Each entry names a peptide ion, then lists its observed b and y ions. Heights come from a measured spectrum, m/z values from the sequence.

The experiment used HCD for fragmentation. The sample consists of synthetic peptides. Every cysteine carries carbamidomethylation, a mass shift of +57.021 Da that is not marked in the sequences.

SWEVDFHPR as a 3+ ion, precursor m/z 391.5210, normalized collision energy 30
175.119; 26 = y1
205.119; 14 = y3(2+)
272.172; 100 = y2
274.119; 22 = b2
278.653; 24 = y4(2+)
336.167; 12 = y5(2+)
385.701; 9 = y6(2+)
409.231; 34 = y3
450.222; 3 = y7(2+)
556.299; 42 = y4
671.326; 72 = y5
770.394; 12 = y6
899.437; 4 = y7

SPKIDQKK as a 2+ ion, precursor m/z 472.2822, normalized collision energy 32
147.113; 58 = y1
185.092; 32 = b2
313.187; 27 = b3
380.240; 66 = y6(2+)
403.266; 30 = y3
428.766; 100 = y7(2+)
518.293; 23 = y4
541.298; 47 = b5
631.377; 51 = y5
669.357; 23 = b6
759.472; 58 = y6
797.452; 19 = b7

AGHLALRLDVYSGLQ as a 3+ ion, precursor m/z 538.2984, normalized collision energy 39
129.066; 23 = b2
147.076; 100 = y1
260.160; 5 = y2
266.125; 71 = b3
360.219; 6 = b7(2+)
379.209; 23 = b4
416.761; 2 = b8(2+)
450.246; 12 = b5
474.275; 91 = b9(2+)
523.809; 39 = b10(2+)
563.330; 6 = b6
605.341; 8 = b11(2+)
648.857; 5 = b12(2+)
677.367; 5 = b13(2+)
719.431; 5 = b7
832.515; 2 = b8
947.542; 47 = b9
1046.611; 22 = b10
1209.674; 5 = b11
1296.706; 2 = b12
1353.727; 21 = b13

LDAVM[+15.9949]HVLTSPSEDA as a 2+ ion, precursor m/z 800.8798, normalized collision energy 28
205.082; 14 = y2
229.118; 12 = b2
518.209; 100 = y5
590.805; 11 = b11(2+)
605.241; 35 = y6
683.318; 18 = b6
782.387; 46 = b7
895.471; 47 = b8
996.518; 31 = b9
1083.550; 44 = b10

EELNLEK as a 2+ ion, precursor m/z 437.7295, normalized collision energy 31
147.113; 65 = y1
259.092; 12 = b2
276.155; 47 = y2
308.687; 12 = y5(2+)
389.239; 51 = y3
503.282; 100 = y4
616.366; 83 = y5
745.409; 13 = y6

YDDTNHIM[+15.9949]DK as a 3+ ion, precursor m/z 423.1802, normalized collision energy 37
147.113; 100 = y1
262.140; 92 = y2
279.098; 15 = b2
330.163; 33 = y5(2+)
387.184; 14 = y6(2+)
409.175; 96 = y3
437.708; 11 = y7(2+)
495.221; 12 = y8(2+)
522.259; 69 = y4
552.735; 4 = y9(2+)
659.318; 41 = y5
773.361; 13 = y6
874.409; 2 = y7

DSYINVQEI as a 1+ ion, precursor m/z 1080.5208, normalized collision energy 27
366.130; 76 = b3
389.203; 32 = y3
479.214; 42 = b4
593.257; 65 = b5
692.325; 100 = b6

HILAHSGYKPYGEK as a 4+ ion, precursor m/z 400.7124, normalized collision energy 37
147.113; 79 = y1
251.150; 92 = b2
276.155; 24 = y2
286.669; 41 = b5(2+)
297.150; 20 = y5(2+)
330.185; 12 = b6(2+)
333.177; 93 = y3
358.696; 18 = b7(2+)
364.234; 56 = b3
435.271; 100 = b4
496.240; 67 = y4
593.293; 81 = y5
634.333; 9 = b11(2+)
721.388; 16 = y6
1028.505; 7 = y9

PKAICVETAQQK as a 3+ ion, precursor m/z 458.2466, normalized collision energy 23
147.113; 10 = y1
226.155; 6 = b2
237.637; 2 = y4(2+)
275.171; 8 = y2
285.657; 15 = b5(2+)
288.161; 15 = y5(2+)
297.192; 2 = b3
335.191; 31 = b6(2+)
352.682; 4 = y6(2+)
399.713; 43 = b7(2+)
402.217; 4 = y7(2+)
403.230; 10 = y3
410.276; 7 = b4
450.236; 19 = b8(2+)
474.267; 33 = y4
482.232; 11 = y8(2+)
485.755; 3 = b9(2+)
549.784; 4 = b10(2+)
570.307; 16 = b5
575.315; 100 = y5
613.814; 4 = b11(2+)
638.340; 3 = y11(2+)
669.375; 18 = b6
704.357; 52 = y6
798.418; 6 = b7
803.426; 11 = y7